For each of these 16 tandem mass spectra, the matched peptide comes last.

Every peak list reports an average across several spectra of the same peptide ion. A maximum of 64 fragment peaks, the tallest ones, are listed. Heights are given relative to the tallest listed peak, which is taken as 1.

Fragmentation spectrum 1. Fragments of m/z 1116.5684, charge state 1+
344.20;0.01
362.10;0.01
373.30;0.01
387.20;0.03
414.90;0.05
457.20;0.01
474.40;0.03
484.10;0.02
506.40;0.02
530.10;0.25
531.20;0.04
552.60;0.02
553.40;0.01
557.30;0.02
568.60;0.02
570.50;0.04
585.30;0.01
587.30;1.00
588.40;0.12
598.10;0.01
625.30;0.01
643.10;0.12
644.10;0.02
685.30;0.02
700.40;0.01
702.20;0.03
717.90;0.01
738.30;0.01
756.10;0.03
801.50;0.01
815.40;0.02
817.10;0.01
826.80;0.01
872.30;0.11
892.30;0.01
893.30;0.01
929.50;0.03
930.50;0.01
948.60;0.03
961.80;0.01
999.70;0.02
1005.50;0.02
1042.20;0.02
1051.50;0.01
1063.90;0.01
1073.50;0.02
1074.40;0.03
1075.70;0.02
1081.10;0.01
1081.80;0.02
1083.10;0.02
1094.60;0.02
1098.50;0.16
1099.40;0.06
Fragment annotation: 587.30 (y(5)), 1005.50 (y(9)), 530.10 (b(5)), 643.10 (b(6) +L), 1098.50 (precursor-H2O), 531.20 (b(5) isotope), 588.40 (y(5) isotope), 644.10 (b(6) isotope)
Suggested sequence: Q(pyro)GFVDLLADR
Confidence in the match: 99%
PTMs: cyclisation to pyroglutamate on Q1 | Theoretical neutral mass: 1115.5611 Da | Bonds covered: 3 of 9

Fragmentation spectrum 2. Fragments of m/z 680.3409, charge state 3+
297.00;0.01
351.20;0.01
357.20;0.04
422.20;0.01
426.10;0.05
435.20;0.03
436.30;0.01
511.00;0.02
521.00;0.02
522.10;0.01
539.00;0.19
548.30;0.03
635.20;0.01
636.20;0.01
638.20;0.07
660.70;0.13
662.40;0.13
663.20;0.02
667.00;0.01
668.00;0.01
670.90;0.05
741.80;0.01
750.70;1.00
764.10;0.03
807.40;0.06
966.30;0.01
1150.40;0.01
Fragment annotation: 422.20 (y(4)), 638.20 (y(12)++), 750.70 (y(15)++ +PGA), 807.40 (y(16)++ +L), 297.00 (b(3) +Q(pyro)AN), 426.10 (b(4) +E), 764.10 (b(8)), 539.00 (b(11)++ +PSQ)
Suggested sequence: Q(pyro)ANELPGAPSQEEAVIAFGK
Confidence in the match: 90%
PTMs: cyclisation to pyroglutamate on Q1 | Theoretical neutral mass: 2038.0007 Da | Bonds covered: 6 of 19

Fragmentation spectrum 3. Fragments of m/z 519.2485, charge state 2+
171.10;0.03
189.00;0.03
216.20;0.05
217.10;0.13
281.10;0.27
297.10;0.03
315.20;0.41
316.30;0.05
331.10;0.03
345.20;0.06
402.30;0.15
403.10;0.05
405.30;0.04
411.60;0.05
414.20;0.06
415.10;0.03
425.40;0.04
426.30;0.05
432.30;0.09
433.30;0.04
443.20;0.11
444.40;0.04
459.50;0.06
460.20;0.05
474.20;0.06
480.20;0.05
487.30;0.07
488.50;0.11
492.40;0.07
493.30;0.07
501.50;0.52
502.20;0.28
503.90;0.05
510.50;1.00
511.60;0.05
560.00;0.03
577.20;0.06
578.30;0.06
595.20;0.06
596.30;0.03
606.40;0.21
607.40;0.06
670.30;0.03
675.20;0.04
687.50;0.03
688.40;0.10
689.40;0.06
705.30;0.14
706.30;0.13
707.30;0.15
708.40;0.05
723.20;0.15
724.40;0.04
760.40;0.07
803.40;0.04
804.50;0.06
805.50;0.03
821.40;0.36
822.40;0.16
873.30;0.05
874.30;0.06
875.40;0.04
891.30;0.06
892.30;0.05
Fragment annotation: 315.20 (y(3) +PAK), 443.20 (y(4) +Q), 606.40 (y(5) +Y), 707.30 (y(6) +T), 821.40 (y(7) +N), 217.10 (b(2) +TD), 331.10 (b(3) +N), 432.30 (b(4) +T), 595.20 (b(5) +Y), 723.20 (b(6) +Q), 891.30 (b(8) +PA), 426.30 (y(4)-NH3), 402.30 (y(7)-H2O++), 414.20 (b(4)-H2O), 577.20 (b(5)-H2O), 705.30 (b(6)-H2O), 873.30 (b(8)-H2O), 874.30 (b(8)-NH3), 189.00 (a(2)), 510.50 (precursor-H2O++), 433.30 (b(4) isotope), 444.40 (y(4) isotope), 596.30 (b(5) isotope), 607.40 (y(5) isotope), 708.40 (y(6) isotope), 822.40 (y(7) isotope), 875.40 (b(8)-NH3 isotope)
Suggested sequence: TDNTYQPAK
Confidence in the match: 99%
PTMs: none | Theoretical neutral mass: 1036.4825 Da | Bonds covered: 6 of 8

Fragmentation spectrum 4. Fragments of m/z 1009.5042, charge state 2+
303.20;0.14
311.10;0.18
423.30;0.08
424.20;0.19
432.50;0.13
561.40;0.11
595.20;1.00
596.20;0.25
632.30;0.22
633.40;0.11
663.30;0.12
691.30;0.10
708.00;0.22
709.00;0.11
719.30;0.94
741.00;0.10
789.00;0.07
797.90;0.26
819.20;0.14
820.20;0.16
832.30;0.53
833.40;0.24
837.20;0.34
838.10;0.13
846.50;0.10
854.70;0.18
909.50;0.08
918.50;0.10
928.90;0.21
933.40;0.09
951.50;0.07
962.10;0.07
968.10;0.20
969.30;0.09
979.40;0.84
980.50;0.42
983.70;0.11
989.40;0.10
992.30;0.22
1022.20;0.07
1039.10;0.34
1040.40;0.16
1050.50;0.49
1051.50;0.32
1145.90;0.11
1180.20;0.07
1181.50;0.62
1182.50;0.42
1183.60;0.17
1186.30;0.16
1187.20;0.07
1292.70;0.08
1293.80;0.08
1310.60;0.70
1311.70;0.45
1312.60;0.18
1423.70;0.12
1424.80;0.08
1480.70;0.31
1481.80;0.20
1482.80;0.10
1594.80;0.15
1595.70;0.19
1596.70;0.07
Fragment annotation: 303.20 (y(2) +KR), 632.30 (y(5) +AEE), 719.30 (y(6) +S), 832.30 (y(7) +L), 979.40 (y(8) +F), 1050.50 (y(9) +A), 1181.50 (y(10) +M), 1310.60 (y(11) +E), 1423.70 (y(12) +L), 1480.70 (y(13) +G), 741.00 (y(13)++), 1594.80 (y(14) +N), 797.90 (y(14)++), 918.50 (y(16)++ +QI), 311.10 (b(3) +Q(pyro)AQ), 424.20 (b(4) +I), 595.20 (b(6) +NG), 837.20 (b(8) +LE), 789.00 (y(14)-H2O++), 909.50 (y(16)-H2O++), 691.30 (b(7)-NH3), 820.20 (b(8)-NH3), 951.50 (b(9)-NH3), 596.20 (b(6) isotope), 633.40 (y(5) isotope), 833.40 (y(7) isotope), 838.10 (b(8) isotope), 980.50 (y(8) isotope), 1051.50 (y(9) isotope), 1182.50 (y(10) isotope), 1311.70 (y(11) isotope), 1424.80 (y(12) isotope), 1481.80 (y(13) isotope)
Suggested sequence: Q(pyro)AQINGLEMAFLSAEEKR
Confidence in the match: 99%
PTMs: cyclisation to pyroglutamate on Q1 | Theoretical neutral mass: 2016.9939 Da | Bonds covered: 13 of 17

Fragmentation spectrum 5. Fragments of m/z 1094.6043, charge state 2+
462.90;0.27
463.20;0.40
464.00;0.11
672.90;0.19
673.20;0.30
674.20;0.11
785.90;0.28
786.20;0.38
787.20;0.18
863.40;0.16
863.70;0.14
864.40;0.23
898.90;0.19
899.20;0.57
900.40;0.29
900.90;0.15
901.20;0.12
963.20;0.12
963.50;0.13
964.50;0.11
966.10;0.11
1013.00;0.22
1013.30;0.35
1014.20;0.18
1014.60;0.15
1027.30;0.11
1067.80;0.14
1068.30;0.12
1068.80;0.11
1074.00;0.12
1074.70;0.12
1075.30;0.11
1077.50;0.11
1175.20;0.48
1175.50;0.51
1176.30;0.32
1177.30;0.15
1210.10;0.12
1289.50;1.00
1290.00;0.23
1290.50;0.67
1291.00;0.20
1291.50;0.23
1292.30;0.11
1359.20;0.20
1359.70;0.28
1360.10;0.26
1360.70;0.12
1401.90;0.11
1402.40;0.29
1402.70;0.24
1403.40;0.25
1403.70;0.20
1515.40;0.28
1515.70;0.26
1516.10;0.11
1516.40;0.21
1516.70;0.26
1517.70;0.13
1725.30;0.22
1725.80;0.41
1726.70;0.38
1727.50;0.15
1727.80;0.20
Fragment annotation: 963.50 (y(8)), 1175.50 (y(10) +PD), 1289.50 (y(11) +N), 1402.40 (y(12) +I), 1515.40 (y(13) +L), 1725.80 (y(15) +PI), 863.40 (y(15)++), 463.20 (b(4)), 673.20 (b(6) +PI), 786.20 (b(7) +L), 899.20 (b(8) +I), 1013.30 (b(9) +N), 674.20 (b(6) isotope), 787.20 (b(7) isotope), 1014.20 (b(9) isotope), 1176.30 (y(10) isotope), 1726.70 (y(15) isotope)
Suggested sequence: Q(pyro)HITPILINPDTDLVQFLK
Confidence in the match: 90%
PTMs: cyclisation to pyroglutamate on Q1 | Theoretical neutral mass: 2187.1940 Da | Bonds covered: 6 of 18

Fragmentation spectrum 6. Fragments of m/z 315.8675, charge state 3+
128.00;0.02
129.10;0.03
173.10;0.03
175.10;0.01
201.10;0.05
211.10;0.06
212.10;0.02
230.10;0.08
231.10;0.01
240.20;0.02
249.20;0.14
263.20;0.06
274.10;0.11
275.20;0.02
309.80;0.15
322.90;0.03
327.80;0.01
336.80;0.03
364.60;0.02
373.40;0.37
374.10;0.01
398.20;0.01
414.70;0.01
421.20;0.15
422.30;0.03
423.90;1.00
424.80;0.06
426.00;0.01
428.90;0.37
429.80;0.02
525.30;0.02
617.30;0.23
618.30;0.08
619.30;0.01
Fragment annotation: 175.10 (y(1) +R), 274.10 (y(2) +V), 421.20 (y(3) +F), 211.10 (y(3)++), 617.30 (y(5) +PV), 373.40 (y(6)++ +K), 249.20 (y(6)+++), 423.90 (y(7)++ +T), 201.10 (b(2) +VT), 525.30 (b(5) +KPV), 263.20 (b(5)++), 336.80 (b(6)++ +F), 173.10 (a(2)), 422.30 (y(3) isotope), 618.30 (y(5) isotope)
Suggested sequence: VTKPVFVR
Confidence in the match: 99%
PTMs: none | Theoretical neutral mass: 944.5807 Da | Bonds covered: 6 of 7

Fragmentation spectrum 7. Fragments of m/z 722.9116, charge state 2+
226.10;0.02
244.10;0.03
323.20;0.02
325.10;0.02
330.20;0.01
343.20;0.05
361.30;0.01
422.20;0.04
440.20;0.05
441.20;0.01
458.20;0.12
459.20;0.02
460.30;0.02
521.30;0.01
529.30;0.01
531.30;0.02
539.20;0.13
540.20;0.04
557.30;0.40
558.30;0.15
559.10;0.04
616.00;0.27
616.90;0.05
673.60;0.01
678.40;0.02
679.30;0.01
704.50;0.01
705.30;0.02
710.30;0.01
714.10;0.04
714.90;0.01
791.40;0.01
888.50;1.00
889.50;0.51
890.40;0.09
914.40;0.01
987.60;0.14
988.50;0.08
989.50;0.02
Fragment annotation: 531.30 (y(5)), 678.40 (y(6) +F), 888.50 (y(8) +PL), 987.60 (y(9) +V), 616.00 (y(11)++ +DK), 458.20 (b(4)), 557.30 (b(5) +V), 244.10 (y(2)-H2O), 343.20 (y(3)-H2O), 440.20 (b(4)-H2O), 539.20 (b(5)-H2O), 714.10 (precursor-H2O++), 459.20 (b(4) isotope), 558.30 (b(5) isotope), 679.30 (y(6) isotope), 889.50 (y(8) isotope), 988.50 (y(9) isotope)
Suggested sequence: VDDKVPLFAVVSR
Confidence in the match: 99%
PTMs: none | Theoretical neutral mass: 1443.8086 Da | Bonds covered: 5 of 12

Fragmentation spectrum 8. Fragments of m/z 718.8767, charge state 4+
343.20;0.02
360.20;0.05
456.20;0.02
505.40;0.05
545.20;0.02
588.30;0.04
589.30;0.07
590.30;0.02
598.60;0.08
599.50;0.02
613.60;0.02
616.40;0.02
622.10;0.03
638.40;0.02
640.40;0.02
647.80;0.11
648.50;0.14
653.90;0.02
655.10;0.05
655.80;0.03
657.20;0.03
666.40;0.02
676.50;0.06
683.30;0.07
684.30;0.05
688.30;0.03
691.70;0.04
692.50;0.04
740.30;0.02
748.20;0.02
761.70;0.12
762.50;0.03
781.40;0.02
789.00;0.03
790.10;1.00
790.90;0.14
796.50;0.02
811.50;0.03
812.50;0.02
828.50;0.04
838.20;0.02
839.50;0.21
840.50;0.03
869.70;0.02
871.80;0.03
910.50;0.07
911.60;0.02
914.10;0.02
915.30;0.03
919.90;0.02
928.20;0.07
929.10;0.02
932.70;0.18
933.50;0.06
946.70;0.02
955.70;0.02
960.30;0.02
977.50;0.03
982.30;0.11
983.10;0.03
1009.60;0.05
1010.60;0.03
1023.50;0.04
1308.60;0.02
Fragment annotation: 761.70 (y(13)++), 790.10 (y(14)++ +G), 839.50 (y(15)++ +V), 932.70 (y(16)++ +W), 982.30 (y(17)++ +V), 811.50 (b(7)), 910.50 (b(8) +V), 1009.60 (b(9) +V), 598.60 (b(10)++ +W), 647.80 (b(11)++ +V), 676.50 (b(12)++ +G), 911.60 (b(8) isotope), 1010.60 (b(9) isotope)
Suggested sequence: RLQNADLVVWVGPEMEAFMQKPVSK
Confidence in the match: 90%
PTMs: none | Theoretical neutral mass: 2871.4775 Da | Bonds covered: 6 of 24

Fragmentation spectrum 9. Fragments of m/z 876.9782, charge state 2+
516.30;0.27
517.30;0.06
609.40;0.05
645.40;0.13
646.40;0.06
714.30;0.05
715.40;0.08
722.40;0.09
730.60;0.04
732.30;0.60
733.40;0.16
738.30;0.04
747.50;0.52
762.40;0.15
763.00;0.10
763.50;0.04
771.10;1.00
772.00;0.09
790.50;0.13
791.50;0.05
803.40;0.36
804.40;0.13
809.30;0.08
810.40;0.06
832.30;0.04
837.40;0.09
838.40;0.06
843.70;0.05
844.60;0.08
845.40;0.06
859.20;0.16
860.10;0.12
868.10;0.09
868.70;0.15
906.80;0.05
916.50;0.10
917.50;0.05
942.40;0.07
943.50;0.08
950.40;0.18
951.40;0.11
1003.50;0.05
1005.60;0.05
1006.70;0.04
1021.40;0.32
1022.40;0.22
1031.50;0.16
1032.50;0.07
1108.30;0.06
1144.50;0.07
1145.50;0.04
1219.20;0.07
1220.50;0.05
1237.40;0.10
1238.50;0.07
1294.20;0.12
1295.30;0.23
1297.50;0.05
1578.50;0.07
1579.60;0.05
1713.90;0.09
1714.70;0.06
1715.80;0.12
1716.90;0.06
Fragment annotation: 516.30 (y(4)), 645.40 (y(5) +E), 732.30 (y(6) +S), 803.40 (y(7) +A), 916.50 (y(8) +I), 1031.50 (y(9) +D), 1144.50 (y(10) +L), 771.10 (y(14)++), 609.40 (b(6)), 722.40 (b(7) +L), 837.40 (b(8) +D), 950.40 (b(9) +I), 1021.40 (b(10) +A), 714.30 (y(6)-H2O), 715.40 (y(6)-NH3), 1003.50 (b(10)-H2O), 868.10 (precursor-H2O++), 517.30 (y(4) isotope), 646.40 (y(5) isotope), 733.40 (y(6) isotope), 804.40 (y(7) isotope), 838.40 (b(8) isotope), 917.50 (y(8) isotope), 951.40 (b(9) isotope), 1022.40 (b(10) isotope), 1032.50 (y(9) isotope), 1145.50 (y(10) isotope)
Suggested sequence: VLPADLLDIASENNLR
Confidence in the match: 99%
PTMs: none | Theoretical neutral mass: 1751.9418 Da | Bonds covered: 8 of 15

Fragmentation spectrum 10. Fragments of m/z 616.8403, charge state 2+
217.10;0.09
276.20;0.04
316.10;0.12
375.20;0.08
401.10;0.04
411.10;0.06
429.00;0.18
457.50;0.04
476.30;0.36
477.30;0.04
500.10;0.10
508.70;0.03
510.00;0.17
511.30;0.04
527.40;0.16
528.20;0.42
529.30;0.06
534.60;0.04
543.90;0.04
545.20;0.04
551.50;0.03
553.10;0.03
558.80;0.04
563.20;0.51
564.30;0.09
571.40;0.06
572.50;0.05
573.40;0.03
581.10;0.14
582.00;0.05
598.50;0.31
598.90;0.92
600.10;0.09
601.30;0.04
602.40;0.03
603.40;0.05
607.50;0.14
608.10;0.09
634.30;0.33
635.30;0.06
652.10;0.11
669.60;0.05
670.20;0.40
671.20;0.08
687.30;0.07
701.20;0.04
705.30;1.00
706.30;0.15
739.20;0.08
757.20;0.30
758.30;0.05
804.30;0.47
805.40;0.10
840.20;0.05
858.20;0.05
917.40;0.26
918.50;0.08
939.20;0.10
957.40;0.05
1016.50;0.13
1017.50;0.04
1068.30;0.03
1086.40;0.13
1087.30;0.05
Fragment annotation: 276.20 (y(2) +EK), 375.20 (y(3) +V), 476.30 (y(4) +T), 563.20 (y(5) +S), 634.30 (y(6) +A), 705.30 (y(7) +A), 804.30 (y(8) +V), 917.40 (y(9) +L), 1016.50 (y(10) +V), 508.70 (y(10)++), 217.10 (b(2) +SE), 316.10 (b(3) +V), 429.00 (b(4) +L), 528.20 (b(5) +V), 670.20 (b(7) +AA), 757.20 (b(8) +S), 858.20 (b(9) +T), 957.40 (b(10) +V), 1086.40 (b(11) +E), 545.20 (y(5)-H2O), 687.30 (y(7)-H2O), 411.10 (b(4)-H2O), 510.00 (b(5)-H2O), 581.10 (b(6)-H2O), 652.10 (b(7)-H2O), 739.20 (b(8)-H2O), 840.20 (b(9)-H2O), 1068.30 (b(11)-H2O), 401.10 (a(4)), 500.10 (a(5)), 607.50 (precursor-H2O++), 477.30 (y(4) isotope), 529.30 (b(5) isotope), 564.30 (y(5) isotope), 582.00 (b(6)-H2O isotope), 635.30 (y(6) isotope), 671.20 (b(7) isotope), 706.30 (y(7) isotope), 758.30 (b(8) isotope), 805.40 (y(8) isotope), 918.50 (y(9) isotope), 1017.50 (y(10) isotope), 1087.30 (b(11) isotope)
Suggested sequence: SEVLVAASTVEK
Confidence in the match: 99%
PTMs: none | Theoretical neutral mass: 1231.6660 Da | Bonds covered: 10 of 11

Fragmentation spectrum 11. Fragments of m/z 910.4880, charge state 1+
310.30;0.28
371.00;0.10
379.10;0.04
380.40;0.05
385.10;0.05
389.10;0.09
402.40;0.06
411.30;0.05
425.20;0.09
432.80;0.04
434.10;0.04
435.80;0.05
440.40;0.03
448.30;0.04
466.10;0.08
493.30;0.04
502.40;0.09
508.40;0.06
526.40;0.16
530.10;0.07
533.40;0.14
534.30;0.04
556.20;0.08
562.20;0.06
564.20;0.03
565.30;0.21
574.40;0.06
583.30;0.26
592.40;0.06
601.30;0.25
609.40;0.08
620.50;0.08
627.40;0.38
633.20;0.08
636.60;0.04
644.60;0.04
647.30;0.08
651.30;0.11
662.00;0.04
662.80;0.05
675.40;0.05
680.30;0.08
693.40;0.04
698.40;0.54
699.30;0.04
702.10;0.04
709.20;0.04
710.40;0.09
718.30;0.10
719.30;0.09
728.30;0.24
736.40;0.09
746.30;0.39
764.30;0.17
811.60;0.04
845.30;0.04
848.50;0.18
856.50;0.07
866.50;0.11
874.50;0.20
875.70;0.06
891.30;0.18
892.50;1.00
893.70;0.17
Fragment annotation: 310.30 (y(2) +YK), 425.20 (y(3) +D), 526.40 (y(4) +T), 627.40 (y(5) +T), 698.40 (y(6) +A), 601.30 (b(6)), 764.30 (b(7) +Y), 583.30 (b(6)-H2O), 746.30 (b(7)-H2O), 736.40 (a(7)), 892.50 (precursor-H2O), 699.30 (y(6) isotope)
Suggested sequence: VLATTDYK
Confidence in the match: 99%
PTMs: none | Theoretical neutral mass: 909.4807 Da | Bonds covered: 6 of 7

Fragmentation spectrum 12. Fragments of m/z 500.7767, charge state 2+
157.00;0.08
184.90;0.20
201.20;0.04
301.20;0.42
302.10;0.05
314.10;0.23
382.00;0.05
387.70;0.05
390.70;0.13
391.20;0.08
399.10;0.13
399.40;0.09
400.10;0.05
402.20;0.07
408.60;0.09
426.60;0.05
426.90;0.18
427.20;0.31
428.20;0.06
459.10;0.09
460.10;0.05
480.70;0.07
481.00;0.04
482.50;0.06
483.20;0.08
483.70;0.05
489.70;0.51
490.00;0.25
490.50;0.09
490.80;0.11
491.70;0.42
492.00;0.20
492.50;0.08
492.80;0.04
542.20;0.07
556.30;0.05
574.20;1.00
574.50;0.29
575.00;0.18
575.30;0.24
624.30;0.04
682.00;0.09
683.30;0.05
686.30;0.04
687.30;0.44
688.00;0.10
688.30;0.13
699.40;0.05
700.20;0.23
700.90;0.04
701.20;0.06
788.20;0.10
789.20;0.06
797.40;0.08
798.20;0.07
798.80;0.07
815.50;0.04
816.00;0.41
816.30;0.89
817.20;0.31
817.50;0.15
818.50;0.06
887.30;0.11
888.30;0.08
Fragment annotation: 574.20 (y(5)), 687.30 (y(6) +L), 816.30 (y(7) +E), 408.60 (y(7)++), 184.90 (b(2) +SP), 314.10 (b(3) +E), 427.20 (b(4) +L), 157.00 (a(2)), 491.70 (precursor-H2O++), 817.20 (y(7) isotope)
Suggested sequence: SPELAGWIK
Confidence in the match: 90%
PTMs: none | Theoretical neutral mass: 999.5389 Da | Bonds covered: 3 of 8

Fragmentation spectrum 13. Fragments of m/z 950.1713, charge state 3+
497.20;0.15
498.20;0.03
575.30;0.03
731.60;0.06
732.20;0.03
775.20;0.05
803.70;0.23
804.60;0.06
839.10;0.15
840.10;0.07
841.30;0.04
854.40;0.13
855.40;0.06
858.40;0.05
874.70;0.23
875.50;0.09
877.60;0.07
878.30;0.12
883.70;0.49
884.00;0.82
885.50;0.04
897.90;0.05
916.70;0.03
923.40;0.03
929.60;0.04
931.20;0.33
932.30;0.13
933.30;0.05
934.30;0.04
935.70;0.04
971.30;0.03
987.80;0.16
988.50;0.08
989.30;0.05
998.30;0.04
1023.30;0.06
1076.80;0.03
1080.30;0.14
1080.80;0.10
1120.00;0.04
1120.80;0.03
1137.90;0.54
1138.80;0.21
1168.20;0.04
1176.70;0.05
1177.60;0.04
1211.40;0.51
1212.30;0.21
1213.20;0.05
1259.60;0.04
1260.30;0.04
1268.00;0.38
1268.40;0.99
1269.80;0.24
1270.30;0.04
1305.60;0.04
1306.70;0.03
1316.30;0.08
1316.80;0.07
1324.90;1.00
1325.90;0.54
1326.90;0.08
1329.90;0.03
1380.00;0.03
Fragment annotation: 497.20 (y(4)), 854.40 (y(7) +PFI), 1305.60 (y(11)), 775.20 (y(13)++ +SR), 803.70 (y(14)++ +G), 839.10 (y(15)++ +A), 874.70 (y(16)++ +A), 931.20 (y(17)++ +I), 987.80 (y(18)++ +I), 1023.30 (y(19)++ +A), 1080.30 (y(20)++ +N), 1137.90 (y(21)++ +D), 1211.40 (y(22)++ +F), 1268.40 (y(23)++ +N), 1324.90 (y(24)++ +I), 883.70 (y(24)+++), 575.30 (b(5)), 988.50 (b(9)), 998.30 (b(19)++), 1176.70 (b(22)++ +PFI), 858.40 (b(8)-NH3), 498.20 (y(4) isotope), 855.40 (y(7) isotope), 1306.70 (y(11) isotope)
Suggested sequence: TVINFDNAIIAAGSRPIQLPFIPHED
Confidence in the match: 99%
PTMs: none | Theoretical neutral mass: 2847.4919 Da | Bonds covered: 15 of 25

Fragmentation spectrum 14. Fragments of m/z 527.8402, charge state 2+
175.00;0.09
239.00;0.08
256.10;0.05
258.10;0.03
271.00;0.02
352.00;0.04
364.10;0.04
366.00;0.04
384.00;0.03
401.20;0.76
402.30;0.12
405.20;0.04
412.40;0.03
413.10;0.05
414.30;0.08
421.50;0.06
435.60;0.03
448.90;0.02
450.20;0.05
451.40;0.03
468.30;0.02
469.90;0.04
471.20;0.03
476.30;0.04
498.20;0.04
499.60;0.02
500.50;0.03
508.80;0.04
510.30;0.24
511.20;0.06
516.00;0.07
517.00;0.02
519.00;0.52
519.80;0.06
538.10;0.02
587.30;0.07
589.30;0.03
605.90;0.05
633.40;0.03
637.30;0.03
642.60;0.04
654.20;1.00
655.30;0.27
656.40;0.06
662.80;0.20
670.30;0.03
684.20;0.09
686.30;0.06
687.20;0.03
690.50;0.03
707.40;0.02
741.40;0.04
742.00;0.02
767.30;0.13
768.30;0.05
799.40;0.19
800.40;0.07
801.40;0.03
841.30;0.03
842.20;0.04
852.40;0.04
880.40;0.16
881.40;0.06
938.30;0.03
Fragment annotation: 175.00 (y(1) +R), 401.20 (y(3) +LI), 587.30 (y(5) +AD), 686.30 (y(6) +V), 799.40 (y(7) +L), 256.10 (b(2) +VR), 468.30 (b(4) +LV), 654.20 (b(6) +AD), 767.30 (b(7) +L), 880.40 (b(8) +I), 498.20 (y(4)-H2O), 239.00 (b(2)-NH3), 450.20 (b(4)-H2O), 637.30 (b(6)-NH3), 519.00 (precursor-H2O++), 402.30 (y(3) isotope), 655.30 (b(6) isotope), 687.20 (y(6) isotope), 768.30 (b(7) isotope), 800.40 (y(7) isotope), 881.40 (b(8) isotope)
Suggested sequence: VRLVADLIR
Confidence in the match: 99%
PTMs: none | Theoretical neutral mass: 1053.6659 Da | Bonds covered: 6 of 8

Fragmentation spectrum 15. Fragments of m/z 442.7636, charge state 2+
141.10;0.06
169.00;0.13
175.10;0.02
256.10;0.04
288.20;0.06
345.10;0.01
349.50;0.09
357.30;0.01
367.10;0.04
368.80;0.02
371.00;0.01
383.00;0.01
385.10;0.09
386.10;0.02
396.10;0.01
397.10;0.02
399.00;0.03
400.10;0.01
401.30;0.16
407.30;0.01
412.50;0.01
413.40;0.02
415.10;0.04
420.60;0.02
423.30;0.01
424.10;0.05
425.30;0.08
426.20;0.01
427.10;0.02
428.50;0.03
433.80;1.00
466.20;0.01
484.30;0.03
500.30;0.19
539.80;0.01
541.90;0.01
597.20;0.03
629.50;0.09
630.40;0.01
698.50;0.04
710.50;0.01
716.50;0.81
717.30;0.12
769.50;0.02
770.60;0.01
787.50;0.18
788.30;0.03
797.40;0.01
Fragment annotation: 175.10 (y(1) +R), 288.20 (y(2) +L), 401.30 (y(3) +L), 500.30 (y(4) +V), 629.50 (y(5) +E), 716.50 (y(6) +S), 787.50 (y(7) +A), 169.00 (b(2) +PA), 256.10 (b(3) +S), 385.10 (b(4) +E), 484.30 (b(5) +V), 597.20 (b(6) +L), 698.50 (y(6)-H2O), 367.10 (b(4)-H2O), 141.10 (a(2)), 433.80 (precursor-H2O++), 386.10 (b(4) isotope), 630.40 (y(5) isotope)
Suggested sequence: PASEVLLR
Confidence in the match: 99%
PTMs: none | Theoretical neutral mass: 883.5127 Da | Bonds covered: 7 of 7

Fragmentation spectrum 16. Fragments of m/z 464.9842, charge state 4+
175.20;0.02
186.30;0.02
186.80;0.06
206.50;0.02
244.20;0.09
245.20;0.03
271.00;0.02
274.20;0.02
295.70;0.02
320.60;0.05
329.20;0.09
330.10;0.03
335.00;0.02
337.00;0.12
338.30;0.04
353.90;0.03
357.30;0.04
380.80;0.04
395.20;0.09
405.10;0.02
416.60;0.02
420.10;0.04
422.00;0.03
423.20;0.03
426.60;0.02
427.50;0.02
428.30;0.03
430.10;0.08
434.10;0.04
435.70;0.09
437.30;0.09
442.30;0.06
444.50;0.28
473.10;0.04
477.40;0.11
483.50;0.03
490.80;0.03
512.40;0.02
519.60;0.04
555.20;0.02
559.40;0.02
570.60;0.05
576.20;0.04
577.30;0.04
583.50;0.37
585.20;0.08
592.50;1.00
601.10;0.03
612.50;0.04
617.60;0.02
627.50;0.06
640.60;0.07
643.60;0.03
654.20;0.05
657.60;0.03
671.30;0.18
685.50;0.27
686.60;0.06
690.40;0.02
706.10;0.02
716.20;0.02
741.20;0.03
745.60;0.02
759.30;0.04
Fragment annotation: 175.20 (y(1) +R), 329.20 (b(3) +RTA), 759.30 (b(7)), 592.50 (b(11)++), 685.50 (b(12)++ +W), 583.50 (b(11)-H2O++)
Suggested sequence: RTADAPFHSLSWGQQR
Confidence in the match: 95%
PTMs: none | Theoretical neutral mass: 1855.9078 Da | Bonds covered: 5 of 15

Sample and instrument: Taxon: Escherichia coli. Spectra were acquired by CID fragmentation. Fragment tolerance: 0.5 m/z.